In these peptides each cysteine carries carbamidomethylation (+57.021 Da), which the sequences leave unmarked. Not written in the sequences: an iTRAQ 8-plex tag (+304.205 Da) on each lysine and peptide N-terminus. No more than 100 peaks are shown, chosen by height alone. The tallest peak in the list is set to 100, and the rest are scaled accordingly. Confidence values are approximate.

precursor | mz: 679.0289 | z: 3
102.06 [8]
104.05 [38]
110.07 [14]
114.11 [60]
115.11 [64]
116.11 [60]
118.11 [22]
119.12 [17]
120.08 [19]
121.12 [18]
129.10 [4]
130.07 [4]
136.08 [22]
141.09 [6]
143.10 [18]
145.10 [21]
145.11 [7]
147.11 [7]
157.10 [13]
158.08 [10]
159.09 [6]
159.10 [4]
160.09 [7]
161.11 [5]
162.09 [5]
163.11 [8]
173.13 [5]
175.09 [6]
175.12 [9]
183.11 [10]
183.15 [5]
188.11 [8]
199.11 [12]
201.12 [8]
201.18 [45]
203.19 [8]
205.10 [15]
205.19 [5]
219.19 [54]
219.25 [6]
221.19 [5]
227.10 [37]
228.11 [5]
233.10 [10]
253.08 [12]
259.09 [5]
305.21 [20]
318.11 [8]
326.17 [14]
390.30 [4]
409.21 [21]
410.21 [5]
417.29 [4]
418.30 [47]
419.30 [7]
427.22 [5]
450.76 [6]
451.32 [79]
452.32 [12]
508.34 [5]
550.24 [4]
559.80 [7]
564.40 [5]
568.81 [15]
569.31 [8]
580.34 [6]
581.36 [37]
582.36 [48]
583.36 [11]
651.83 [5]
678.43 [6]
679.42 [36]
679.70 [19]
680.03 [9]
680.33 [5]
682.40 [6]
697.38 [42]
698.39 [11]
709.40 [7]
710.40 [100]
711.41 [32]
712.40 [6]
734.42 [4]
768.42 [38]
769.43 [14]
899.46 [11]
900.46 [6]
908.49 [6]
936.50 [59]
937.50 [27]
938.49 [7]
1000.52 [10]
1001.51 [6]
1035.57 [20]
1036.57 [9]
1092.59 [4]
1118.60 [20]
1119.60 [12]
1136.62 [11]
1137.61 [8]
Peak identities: 710.40 is b3 | 451.32 is y1 | 115.11 is reporter | 116.11 is reporter | 114.11 is reporter | 936.50 is b5 | 582.36 is y2 | 418.30 is b1 | 697.38 is y3 | 104.05 is immonium M | 768.42 is y4 | 581.36 is b2 | 227.10 is internal EP | 711.41 is b3 isotope | 937.50 is b5 isotope | 136.08 is immonium Y | 118.11 is reporter | 1118.60 is b7-H2O | 1035.57 is b6 | 305.21 is whole tag | 121.12 is reporter | 119.12 is reporter | 205.10 is internal TM-CO | 769.43 is y4 isotope | 326.17 is internal PEV | 1119.60 is b7-H2O isotope | 452.32 is y1 isotope | 199.11 is internal EP-CO | 583.36 is y2 isotope | 1136.62 is b7 | 899.46 is y5 | 698.39 is y3 isotope | 233.10 is internal TM | 1000.52 is y6 | 183.11 is internal VT-H2O | 1036.57 is b6 isotope | 201.12 is internal VT | 102.06 is immonium E | 318.11 is internal MAD | 1137.61 is b7 isotope | 419.30 is b1 isotope | 682.40 is a3 | 712.40 is b3 2nd isotope | 900.46 is y5 isotope | 173.13 is internal VT-CO | 228.11 is internal EP isotope | 427.22 is internal PEVT | 390.30 is a1
Best candidate: LYEPEVTMADMK
Reliability: very high, 99%
Competing matches: none close
Precursor mass error: +1.1 ppm
Protein: vesicle-fusing ATPase (C7M84_015803, A0A3R7PBU3)
Protein positions: 397-408
Neutral mass: 2034.065 Da
Order not fixed by the main ion series: P4-E5

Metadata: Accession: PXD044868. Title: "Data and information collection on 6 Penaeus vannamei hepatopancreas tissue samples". The specimen is from Penaeus vannamei. Experimental condition: material: hepatopancreas; treatment: white spot syndrome virus infection; time: 12 h post infection. Digestion protease: trypsin. These spectra were measured on Q Exactive HF.